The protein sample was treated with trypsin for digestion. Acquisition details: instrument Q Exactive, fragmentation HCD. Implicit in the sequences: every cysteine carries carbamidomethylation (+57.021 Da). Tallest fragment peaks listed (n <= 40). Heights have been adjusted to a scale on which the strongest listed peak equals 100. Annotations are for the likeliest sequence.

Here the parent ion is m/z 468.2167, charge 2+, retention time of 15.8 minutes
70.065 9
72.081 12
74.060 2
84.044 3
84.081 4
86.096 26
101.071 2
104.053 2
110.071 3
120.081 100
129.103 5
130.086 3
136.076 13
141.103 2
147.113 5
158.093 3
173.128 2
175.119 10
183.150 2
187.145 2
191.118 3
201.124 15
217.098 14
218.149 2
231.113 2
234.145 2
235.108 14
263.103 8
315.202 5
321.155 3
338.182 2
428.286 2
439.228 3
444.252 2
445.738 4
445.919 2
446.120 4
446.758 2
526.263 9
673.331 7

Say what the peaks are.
{"F immonium": 120.08, "a2": 235.11, "Y immonium": 136.08, "y1": 175.12, "y4": 526.26, "b2": 263.10, "y5": 673.33, "y3": 439.23, "y1-NH3": 158.09, "y2-NH3": 321.16, "T immonium": 74.06, "y2": 338.18}

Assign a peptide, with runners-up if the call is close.
FDFSTYR [confident]

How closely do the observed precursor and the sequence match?
Referenced to the computed m/z of 468.2165, the error is +0.4 ppm.